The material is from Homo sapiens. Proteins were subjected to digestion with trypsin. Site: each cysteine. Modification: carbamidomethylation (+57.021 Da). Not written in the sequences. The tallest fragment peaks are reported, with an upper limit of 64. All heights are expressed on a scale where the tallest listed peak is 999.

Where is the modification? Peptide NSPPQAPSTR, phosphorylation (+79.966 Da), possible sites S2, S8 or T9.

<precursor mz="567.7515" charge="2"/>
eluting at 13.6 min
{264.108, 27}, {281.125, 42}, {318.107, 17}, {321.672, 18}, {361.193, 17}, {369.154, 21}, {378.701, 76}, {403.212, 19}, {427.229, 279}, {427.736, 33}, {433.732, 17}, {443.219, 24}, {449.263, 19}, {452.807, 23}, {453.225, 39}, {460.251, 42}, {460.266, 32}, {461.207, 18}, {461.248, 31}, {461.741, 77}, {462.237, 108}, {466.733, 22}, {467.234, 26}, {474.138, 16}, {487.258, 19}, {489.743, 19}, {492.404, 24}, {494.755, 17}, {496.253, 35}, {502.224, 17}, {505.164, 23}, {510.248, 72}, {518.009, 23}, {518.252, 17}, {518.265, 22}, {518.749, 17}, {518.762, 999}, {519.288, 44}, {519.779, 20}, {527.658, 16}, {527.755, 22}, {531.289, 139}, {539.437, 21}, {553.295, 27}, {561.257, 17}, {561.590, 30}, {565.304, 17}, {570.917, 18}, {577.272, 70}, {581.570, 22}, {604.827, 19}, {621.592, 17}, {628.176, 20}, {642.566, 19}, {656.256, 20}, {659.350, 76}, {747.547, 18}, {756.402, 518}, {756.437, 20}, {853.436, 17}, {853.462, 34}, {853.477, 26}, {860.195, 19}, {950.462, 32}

NS(ph)PPQAPSTR, with S2 as the site. What is seen for y8(2+) at 427.229, y5 at 531.289 and y7 at 756.402 fits S2 and does not fit S8. Modification at S2 explains y8(2+) at 427.229, y5 at 531.289 and y7 at 756.402; modification at T9 does not.

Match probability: 99%
Fragment annotation: {"b3-98": 281.13, "y7(2+)": 378.70, "y8(2+)": 427.23, "y4-17": 443.22, "y4": 460.25, "y9-98(2+)": 461.74, "y9-17(2+)": 502.22, "p-98(2+)": 518.76, "y5": 531.29, "b6-98": 577.27, "y6": 659.35, "y7": 756.40, "y8": 853.46}